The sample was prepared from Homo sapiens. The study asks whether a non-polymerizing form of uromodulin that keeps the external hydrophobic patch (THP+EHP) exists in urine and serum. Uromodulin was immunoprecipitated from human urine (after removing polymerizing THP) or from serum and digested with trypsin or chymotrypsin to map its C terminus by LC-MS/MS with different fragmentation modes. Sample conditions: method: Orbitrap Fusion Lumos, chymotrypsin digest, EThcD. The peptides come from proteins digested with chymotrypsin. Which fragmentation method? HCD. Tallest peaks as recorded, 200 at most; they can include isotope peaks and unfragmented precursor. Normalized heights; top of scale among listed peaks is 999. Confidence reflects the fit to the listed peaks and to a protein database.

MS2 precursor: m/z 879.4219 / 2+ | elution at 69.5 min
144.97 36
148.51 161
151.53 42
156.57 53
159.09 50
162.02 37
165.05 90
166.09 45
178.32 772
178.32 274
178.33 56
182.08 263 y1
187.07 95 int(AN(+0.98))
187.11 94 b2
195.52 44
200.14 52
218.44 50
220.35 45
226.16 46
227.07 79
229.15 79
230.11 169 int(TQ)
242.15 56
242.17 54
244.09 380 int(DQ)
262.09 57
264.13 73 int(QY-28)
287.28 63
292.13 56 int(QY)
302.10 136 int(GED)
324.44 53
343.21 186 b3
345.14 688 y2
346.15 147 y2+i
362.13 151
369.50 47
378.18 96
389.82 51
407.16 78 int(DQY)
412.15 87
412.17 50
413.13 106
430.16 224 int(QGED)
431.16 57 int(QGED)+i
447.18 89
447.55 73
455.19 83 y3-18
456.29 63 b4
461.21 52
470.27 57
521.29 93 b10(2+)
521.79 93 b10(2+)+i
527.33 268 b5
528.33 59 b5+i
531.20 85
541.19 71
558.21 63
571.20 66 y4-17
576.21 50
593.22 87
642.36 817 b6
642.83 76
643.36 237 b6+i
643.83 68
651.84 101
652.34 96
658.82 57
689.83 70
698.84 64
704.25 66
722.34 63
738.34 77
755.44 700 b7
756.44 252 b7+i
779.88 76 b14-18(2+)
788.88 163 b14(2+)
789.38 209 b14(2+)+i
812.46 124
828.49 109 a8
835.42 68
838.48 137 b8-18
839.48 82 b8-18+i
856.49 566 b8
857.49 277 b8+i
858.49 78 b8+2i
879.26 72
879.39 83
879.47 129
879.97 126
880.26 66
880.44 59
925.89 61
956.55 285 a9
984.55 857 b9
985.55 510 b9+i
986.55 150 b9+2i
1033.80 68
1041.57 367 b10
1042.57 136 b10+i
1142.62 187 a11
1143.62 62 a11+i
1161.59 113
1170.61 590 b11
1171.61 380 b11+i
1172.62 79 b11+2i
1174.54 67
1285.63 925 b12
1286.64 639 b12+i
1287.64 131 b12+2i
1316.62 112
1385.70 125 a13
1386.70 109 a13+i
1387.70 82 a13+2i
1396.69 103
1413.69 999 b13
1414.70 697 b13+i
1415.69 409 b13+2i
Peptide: VSRLAN(+0.98)LTQGEDQYY
Confidence in the match: confident, 99%
Modified residues: deamidation on N6
Matched intensity: 73%
Cleavages seen: 13 of 14
Protein match: Clusterin (CLU, P10909)
Species: Homo sapiens
Residues the ladder does not order: V1-S2